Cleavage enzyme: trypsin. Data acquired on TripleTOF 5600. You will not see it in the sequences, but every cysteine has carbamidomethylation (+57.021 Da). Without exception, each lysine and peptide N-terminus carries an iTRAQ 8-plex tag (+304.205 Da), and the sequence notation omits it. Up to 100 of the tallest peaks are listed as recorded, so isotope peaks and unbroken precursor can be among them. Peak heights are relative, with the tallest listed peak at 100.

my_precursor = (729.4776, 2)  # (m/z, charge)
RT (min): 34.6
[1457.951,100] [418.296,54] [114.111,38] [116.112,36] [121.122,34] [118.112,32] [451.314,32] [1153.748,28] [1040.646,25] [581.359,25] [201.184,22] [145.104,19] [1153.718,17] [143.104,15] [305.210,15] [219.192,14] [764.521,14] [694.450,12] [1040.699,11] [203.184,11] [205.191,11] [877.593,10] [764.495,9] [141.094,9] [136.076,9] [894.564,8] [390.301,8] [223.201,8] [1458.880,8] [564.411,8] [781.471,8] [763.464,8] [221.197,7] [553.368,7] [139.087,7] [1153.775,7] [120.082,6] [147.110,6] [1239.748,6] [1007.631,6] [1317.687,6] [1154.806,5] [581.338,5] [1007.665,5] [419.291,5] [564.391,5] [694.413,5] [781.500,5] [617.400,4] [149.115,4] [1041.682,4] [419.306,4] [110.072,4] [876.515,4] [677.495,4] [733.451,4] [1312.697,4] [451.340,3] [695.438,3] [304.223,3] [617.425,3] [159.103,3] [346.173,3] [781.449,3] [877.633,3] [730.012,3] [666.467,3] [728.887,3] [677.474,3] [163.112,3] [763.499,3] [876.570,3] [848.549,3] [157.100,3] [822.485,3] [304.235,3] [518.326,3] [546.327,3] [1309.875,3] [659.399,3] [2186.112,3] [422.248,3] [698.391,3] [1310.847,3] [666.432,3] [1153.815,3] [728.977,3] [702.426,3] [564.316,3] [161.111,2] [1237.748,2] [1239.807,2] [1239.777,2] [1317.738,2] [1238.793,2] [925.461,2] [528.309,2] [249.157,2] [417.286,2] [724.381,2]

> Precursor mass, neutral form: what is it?
It is 1456.941 Da, since (m/z − 1.00728) × 2 gives that value.

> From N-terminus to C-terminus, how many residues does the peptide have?
Peptide length = 7 residues.

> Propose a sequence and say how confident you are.
* IYISLLK | secure

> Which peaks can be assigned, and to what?
ion	m/z
tag reporter	114.11
tag reporter	116.11
tag reporter	118.11
tag reporter	121.12
immonium Y	136.08
whole tag	305.21
a1	390.30
b1	418.30
y1	451.31
a2	553.37
y2	564.41
b2	581.36
y3	677.50
b3	694.45
b4-18	763.46
y4	764.52
b4	781.47
y5	877.59
b5	894.56
b6	1007.63
y6	1040.65
prec	1457.95